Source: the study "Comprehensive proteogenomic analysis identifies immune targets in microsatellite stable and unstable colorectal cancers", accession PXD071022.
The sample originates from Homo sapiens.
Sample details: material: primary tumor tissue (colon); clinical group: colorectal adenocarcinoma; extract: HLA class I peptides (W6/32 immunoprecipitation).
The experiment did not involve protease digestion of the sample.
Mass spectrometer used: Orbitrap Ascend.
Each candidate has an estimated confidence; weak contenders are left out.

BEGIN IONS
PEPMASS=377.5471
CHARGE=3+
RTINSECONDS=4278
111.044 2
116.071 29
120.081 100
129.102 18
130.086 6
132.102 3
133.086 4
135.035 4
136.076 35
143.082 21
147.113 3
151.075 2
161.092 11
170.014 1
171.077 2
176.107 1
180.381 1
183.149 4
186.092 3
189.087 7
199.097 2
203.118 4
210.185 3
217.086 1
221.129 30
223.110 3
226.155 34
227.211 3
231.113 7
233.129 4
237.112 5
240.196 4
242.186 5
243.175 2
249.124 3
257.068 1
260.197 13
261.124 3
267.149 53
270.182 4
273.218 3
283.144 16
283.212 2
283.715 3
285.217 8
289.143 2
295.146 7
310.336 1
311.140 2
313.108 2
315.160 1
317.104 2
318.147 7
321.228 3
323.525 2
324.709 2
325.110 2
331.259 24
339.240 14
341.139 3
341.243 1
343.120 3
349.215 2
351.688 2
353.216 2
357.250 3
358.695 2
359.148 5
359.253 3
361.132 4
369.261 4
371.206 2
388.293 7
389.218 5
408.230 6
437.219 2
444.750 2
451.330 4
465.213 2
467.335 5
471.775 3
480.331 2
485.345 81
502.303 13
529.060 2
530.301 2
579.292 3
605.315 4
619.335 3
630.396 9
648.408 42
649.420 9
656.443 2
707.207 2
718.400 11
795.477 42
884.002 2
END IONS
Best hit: STFFYPKLK - 0.99
Chemical formula: C57H83N11O13 | Calculated monoisotopic mass: 1129.6172 Da | Share of listed intensity explained: 69% | Bond coverage: 7 of 8 | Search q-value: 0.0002 | Protein match: Sentrin-specific protease 2 (SENP2, Q9HC62) | Protein positions: 439-447 | Taxon: Homo sapiens | Measured neutral mass: 1129.619 Da
Fragment annotation: 120.08 (imm(F)), 485.35 (y(4)), 267.15 (int. FF-CO), 648.41 (y(5)), 795.48 (y(6)), 136.08 (imm(Y)), 226.16 (int. PK), 221.13 (int. TF-CO), 129.10 (y(1)-H2O), 283.14 (int. FY-CO), 339.24 (int. PKL), 260.20 (y(2)), 502.30 (int. YPKL), 161.09 (a(2)), 295.15 (int. FF), 231.11 (int. TF-H2O), 388.29 (y(3)), 189.09 (b(2)), 318.15 (b(3)-H2O), 130.09 (y(1)-NH3), 389.22 (int. YPK), 242.19 (y(2)-H2O), 467.34 (y(4)-H2O), 233.13 (int. YP-CO), 147.11 (y(1)), 471.78 (y(7)^2+), 249.12 (int. TF), 261.12 (int. YP), 171.08 (b(2)-H2O), 243.18 (y(4)^2+), 465.21 (b(4)-H2O), 324.71 (y(5)^2+), 311.14 (int. FY)